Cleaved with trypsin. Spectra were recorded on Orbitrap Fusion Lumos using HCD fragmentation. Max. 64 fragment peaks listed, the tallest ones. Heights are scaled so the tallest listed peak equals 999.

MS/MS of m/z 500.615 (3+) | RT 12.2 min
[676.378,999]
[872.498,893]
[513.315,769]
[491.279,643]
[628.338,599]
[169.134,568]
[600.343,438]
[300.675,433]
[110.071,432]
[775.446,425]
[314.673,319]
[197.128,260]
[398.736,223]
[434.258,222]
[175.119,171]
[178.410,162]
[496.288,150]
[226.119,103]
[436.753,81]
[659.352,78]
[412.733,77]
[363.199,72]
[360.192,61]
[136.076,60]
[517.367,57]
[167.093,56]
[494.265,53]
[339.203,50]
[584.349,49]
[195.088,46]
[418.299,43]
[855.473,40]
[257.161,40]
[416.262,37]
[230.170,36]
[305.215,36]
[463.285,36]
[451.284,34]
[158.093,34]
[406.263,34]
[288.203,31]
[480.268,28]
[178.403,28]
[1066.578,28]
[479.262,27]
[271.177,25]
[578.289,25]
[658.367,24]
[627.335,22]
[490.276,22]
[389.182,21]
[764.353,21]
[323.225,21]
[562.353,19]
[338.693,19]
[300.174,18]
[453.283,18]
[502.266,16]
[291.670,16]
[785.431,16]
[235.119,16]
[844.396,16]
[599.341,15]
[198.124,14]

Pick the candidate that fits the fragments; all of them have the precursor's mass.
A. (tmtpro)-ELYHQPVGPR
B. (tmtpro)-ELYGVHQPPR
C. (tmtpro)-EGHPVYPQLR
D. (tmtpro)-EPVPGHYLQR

(tmtpro)-EGHPVYPQLR (C).

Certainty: 99%
Peak assignments:
676.378 y5
872.498 y7
513.315 y4
491.279 b2
628.338 b3
169.134 internal PV-CO
600.343 a3
110.071 imm H
775.446 y6
314.673 b3(2+)
197.128 internal PV
434.258 b1
175.119 y1
496.288 y4-NH3
226.119 internal PQ
436.753 y7(2+)
659.352 y5-NH3
412.733 b5(2+)
363.199 b4(2+)
360.192 internal PVY
136.076 imm Y
167.093 internal GH-CO
494.265 b6(2+)
339.203 internal PQL
195.088 internal GH
855.473 y7-NH3
257.161 y4(2+)
416.262 y3
305.215 cleaved tag
463.285 a2
158.093 y1-NH3
406.263 a1
288.203 y2
1066.578 y9
271.177 y2-NH3
389.182 internal YPQ
338.693 y5(2+)
502.266 internal YPQL
235.119 internal HP
198.124 internal PQ-CO